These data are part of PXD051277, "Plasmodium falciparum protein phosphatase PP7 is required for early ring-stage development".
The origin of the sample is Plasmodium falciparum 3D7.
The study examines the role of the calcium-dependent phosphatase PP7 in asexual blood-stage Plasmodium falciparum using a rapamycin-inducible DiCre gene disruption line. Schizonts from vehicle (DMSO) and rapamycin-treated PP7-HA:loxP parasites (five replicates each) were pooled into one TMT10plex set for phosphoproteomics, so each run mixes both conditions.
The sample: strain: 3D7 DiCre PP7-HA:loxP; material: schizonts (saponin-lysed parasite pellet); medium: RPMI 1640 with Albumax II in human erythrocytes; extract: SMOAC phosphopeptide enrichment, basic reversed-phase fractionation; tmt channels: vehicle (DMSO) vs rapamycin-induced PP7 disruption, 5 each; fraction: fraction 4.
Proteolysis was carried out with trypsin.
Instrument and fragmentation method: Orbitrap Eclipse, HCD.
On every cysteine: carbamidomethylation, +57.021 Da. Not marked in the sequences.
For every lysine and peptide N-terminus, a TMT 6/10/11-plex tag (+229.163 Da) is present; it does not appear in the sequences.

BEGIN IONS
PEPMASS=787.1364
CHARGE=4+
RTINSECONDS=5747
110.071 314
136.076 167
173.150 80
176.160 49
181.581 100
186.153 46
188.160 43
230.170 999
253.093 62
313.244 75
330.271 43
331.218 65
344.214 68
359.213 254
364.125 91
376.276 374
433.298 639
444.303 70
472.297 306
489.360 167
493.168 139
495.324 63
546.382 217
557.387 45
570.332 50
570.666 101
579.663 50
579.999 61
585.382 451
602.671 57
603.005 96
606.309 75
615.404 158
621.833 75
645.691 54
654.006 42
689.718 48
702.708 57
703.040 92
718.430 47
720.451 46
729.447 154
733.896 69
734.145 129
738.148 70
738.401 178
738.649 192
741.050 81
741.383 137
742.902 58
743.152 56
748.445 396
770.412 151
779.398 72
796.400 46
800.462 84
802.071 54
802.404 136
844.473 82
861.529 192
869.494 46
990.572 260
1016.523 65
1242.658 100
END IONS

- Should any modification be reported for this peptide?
  Yes. The peptide carries the following: phosphorylation on S11 and phosphorylation on S17.

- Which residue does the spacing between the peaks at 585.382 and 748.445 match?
  The peaks are 163.063 apart, matching tyrosine (Y) with residue mass 163.063.

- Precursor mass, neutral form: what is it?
  Using (m/z − 1.00728) × 4, the mass is 3144.516 Da.

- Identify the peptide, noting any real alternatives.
  EIIYLEHDKHS[Phospho]QGDDNS[Phospho]LGK
Chance of being right: 0.99
Could also be: none

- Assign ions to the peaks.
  [(110.071, "Imm-H"), (136.076, "Imm-Y"), (230.170, "tag ion"), (253.093, "int. HD"), (331.218, "a1"), (359.213, "b1"), (376.276, "y1"), (433.298, "y2"), (444.303, "a2"), (472.297, "b2"), (495.324, "int. KH"), (546.382, "y3"), (557.387, "a3"), (579.663, "b10^3"), (579.999, "b10^3 isotope"), (585.382, "b3"), (615.404, "y4-H3PO4"), (621.833, "b8^2"), (720.451, "a4"), (729.447, "y5-H3PO4"), (748.445, "b4"), (800.462, "b9^2"), (844.473, "y6-H3PO4"), (861.529, "b5"), (990.572, "b6"), (1016.523, "b12^2"), (1242.658, "b8")]